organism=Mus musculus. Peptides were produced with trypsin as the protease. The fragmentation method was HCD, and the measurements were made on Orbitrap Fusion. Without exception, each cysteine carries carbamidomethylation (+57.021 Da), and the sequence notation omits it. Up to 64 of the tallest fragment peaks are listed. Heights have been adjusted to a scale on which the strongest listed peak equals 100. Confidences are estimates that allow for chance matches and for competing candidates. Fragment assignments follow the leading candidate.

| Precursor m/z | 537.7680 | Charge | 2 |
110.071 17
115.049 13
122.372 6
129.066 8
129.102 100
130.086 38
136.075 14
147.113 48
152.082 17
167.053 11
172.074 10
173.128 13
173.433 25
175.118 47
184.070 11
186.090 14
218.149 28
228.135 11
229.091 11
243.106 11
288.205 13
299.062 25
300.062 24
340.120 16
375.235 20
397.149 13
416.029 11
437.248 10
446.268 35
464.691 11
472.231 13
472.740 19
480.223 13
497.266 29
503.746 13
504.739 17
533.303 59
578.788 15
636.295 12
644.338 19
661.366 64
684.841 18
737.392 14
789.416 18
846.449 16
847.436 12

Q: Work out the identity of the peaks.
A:
115.049 → b2
172.074 → b3
175.118 → y1
229.091 → b4
243.106 → GGQ internal
288.205 → y2
375.235 → y3
397.149 → b6-NH3
446.268 → y4
472.231 → y10-NH3 2+
533.303 → y5
644.338 → y6-NH3
661.366 → y6
789.416 → y7
846.449 → y8

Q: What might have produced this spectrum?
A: GGGGGQQSASLR
Probability: 99%
Other candidates: -

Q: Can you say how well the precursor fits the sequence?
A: Calculated m/z: 537.7680; error: +0.1 ppm.

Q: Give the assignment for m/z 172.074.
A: The signal at m/z 172.074 corresponds to b3, namely the first 3 residues (GGG), charge 1+.

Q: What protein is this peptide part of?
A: Ubiquitin-conjugating enzyme E2Q-like protein 1 (Ube2ql1, E9QMD2), residues 29 to 40.

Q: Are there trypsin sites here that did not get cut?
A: No missed cleavages.